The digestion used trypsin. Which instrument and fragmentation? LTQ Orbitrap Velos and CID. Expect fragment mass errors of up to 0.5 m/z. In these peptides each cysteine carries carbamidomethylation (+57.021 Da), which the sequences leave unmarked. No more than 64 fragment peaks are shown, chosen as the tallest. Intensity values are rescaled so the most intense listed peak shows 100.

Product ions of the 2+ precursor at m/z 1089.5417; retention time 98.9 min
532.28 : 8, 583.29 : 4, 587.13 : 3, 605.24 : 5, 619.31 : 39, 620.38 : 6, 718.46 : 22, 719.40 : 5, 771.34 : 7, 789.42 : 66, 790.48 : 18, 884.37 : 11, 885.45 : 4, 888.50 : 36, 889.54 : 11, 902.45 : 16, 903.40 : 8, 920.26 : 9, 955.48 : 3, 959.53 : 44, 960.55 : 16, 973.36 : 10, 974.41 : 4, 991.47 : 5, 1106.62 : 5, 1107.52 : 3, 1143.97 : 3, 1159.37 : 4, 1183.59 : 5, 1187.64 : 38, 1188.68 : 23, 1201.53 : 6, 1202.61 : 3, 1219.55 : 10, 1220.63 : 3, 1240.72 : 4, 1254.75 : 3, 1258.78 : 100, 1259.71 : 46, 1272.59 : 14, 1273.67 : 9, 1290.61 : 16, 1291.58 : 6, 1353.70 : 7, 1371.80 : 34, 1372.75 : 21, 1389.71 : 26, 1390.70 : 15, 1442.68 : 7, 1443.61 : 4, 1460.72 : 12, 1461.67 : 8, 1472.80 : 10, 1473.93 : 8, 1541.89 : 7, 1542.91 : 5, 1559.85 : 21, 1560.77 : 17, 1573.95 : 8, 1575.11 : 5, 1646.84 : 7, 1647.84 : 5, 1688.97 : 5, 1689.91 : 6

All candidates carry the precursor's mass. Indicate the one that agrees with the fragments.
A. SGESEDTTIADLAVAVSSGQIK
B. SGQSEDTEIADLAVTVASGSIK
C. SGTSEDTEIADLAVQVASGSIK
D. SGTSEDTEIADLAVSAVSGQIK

A - SGESEDTTIADLAVAVSSGQIK.

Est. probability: 0.99
What each peak is: y13 (1258.78); y8 (789.42); y13+i (1259.71); y10 (959.53); y6 (619.31); y12 (1187.64); y9 (888.50); y14 (1371.80); b14 (1389.71); y12+i (1188.68); y7 (718.46); b16 (1559.85); y14+i (1372.75); y8+i (790.48); b16+i (1560.77); b9-H2O (902.45); b13 (1290.61); y10+i (960.55); b14+i (1390.70); b13-H2O (1272.59); b15 (1460.72); y9+i (889.54); y15 (1472.80); b10-H2O (973.36); b12 (1219.55); b13-H2O+i (1273.67); b9 (920.26); y5 (532.28); y15+i (1473.93); b15+i (1461.67); y16 (1573.95); b17 (1646.84); y14-H2O (1353.70); b15-H2O (1442.68); b16-H2O (1541.89); y6+i (620.38); b13+i (1291.58); b12-H2O (1201.53); y17+i (1689.91); y17 (1688.97); b16-H2O+i (1542.91); y7+i (719.40); b17+i (1647.84); y16+i (1575.11); b10 (991.47); b6 (605.24); y13-H2O (1240.72); b15-H2O+i (1443.61); b12-H2O+i (1202.61); b12+i (1220.63); b6-H2O (587.13)